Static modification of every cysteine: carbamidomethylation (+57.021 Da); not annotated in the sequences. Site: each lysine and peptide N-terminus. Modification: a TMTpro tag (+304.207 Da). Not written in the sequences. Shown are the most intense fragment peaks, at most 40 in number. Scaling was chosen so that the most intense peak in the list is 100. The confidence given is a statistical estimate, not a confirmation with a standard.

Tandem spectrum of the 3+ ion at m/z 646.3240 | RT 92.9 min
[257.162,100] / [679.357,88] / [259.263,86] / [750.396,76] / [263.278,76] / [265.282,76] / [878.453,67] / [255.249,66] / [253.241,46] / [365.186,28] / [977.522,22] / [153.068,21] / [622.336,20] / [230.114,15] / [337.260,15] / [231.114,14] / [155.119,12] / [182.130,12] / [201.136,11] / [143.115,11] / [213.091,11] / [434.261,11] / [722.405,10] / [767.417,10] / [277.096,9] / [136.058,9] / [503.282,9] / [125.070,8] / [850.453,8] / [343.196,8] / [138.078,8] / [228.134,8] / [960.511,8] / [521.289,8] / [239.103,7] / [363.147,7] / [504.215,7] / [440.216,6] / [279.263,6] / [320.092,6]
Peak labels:
230.11,y2+
343.20,y3+
434.26,b1+
521.29,b2+
622.34,b3+
679.36,b4+
750.40,b5+
878.45,b6+
977.52,b7+
503.28,b2-H2O+
722.41,a5+
850.45,a6+
228.13,VAG internal
320.09,GDM(+15.99) internal
Possible sequences:
* ESTGAQVQVAGDM(+15.99)LPN, very high
PTMs: oxidation on M13 | Calculated monoisotopic mass: 1935.9532 Da | Matched intensity: 35% | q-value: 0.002 | Stretches of unproven order: Q8-M13, P15-N16

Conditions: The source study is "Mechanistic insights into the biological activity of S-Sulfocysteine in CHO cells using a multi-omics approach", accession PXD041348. The biological source of the sample is Cricetulus griseus. Experimental condition: run type: fraction series; strain: CHO-K1 GS; material: cells; extract: tryptic peptides, high pH reversed-phase fraction; fraction: fraction 1. Enzymatic digestion was performed using trypsin. These spectra were measured on timsTOF Pro.